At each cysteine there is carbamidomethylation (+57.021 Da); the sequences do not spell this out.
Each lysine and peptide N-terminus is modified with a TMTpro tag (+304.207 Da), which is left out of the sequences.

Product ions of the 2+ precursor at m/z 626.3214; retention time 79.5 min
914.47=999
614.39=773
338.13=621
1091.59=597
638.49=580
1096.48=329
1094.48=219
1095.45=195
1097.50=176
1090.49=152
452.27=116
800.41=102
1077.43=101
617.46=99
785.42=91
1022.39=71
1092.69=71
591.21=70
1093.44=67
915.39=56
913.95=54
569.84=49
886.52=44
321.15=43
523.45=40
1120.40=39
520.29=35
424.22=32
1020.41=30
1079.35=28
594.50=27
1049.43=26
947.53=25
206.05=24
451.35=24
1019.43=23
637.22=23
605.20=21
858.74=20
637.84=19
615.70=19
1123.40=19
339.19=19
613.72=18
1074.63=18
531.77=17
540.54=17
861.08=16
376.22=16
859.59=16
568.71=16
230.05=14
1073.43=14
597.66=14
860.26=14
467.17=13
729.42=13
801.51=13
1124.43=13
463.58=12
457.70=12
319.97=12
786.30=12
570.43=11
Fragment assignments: {"y2-NH3+": 321.15, "y2+": 338.13, "a1+": 424.22, "b1+": 452.27, "b2+": 523.45, "y4+": 614.39, "precursor-H2O++": 617.46, "b3+": 638.49, "b4+": 785.42, "b4+ M+1": 786.30, "y6+": 800.41, "y6+ M+1": 801.51, "a5+": 886.52, "b5+": 914.47, "b5+ M+1": 915.39, "b6+": 1077.43}
Candidate sequences: {"FADFEYR": "99%"}
Intensity explained: 58%
Cleavages seen: 6 of 6
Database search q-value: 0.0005
Protein match: Protein LSM14 homolog A (Lsm14a, Q8K2F8)
Position in protein: 449-455
Neutral mass: 1250.628 Da

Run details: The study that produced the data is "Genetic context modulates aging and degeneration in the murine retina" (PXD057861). Derived from Mus musculus. The sample: material: retina; mixed conditions: nine mouse strains at 4, 12 and 18 months, both sexes, plus pooled carrier channel. Proteolysis was carried out with trypsin. MS instrument: Orbitrap Eclipse | fragmentation: CID. Low-resolution MS/MS; allow 0.5 m/z on fragment masses.